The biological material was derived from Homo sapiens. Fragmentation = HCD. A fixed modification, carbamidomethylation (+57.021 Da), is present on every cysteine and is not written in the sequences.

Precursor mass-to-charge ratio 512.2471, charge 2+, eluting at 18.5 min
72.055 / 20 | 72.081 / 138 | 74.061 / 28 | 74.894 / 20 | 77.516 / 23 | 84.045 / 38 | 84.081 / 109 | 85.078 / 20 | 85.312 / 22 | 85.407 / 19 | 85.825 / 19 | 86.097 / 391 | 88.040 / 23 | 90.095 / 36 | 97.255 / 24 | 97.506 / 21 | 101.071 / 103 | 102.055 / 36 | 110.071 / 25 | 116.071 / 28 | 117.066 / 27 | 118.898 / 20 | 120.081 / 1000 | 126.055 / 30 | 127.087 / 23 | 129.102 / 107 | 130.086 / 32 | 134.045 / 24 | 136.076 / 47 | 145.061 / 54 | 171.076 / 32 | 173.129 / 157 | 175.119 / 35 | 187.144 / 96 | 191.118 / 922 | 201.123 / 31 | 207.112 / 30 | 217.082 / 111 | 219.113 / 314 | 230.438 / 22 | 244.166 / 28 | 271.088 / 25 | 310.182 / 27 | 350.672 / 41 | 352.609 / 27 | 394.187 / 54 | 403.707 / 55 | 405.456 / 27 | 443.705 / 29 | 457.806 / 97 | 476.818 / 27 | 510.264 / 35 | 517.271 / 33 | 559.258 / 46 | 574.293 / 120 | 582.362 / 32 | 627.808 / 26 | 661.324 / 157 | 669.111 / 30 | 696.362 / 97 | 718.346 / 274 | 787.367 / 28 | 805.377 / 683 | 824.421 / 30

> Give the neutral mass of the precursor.
In daltons, 1022.480, from (m/z − 1.00728) × 2.

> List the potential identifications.
AFSGSGNRLD (99%)

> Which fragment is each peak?
m/z 120.081: Imm-F
m/z 191.118: a2
m/z 805.377: y8
m/z 86.097: Imm-L/I
m/z 219.113: b2
m/z 718.346: y7
m/z 661.324: y6
m/z 574.293: y5
m/z 145.061: internal SG
m/z 394.187: y8-H2O++
m/z 350.672: y7-H2O++
m/z 517.271: y4
m/z 787.367: y8-H2O
m/z 117.066: internal SG-CO
m/z 134.045: y1
m/z 88.040: Imm-D

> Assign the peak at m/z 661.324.
m/z: 661.324 | Ion: y6 | Description: the last 6 residues (SGNRLD), charge 1+

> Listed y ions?
y1, y4, y5, y6, y7 and y8.

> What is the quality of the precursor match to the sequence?
The theoretical m/z is 512.2463, which gives an error of +1.5 ppm.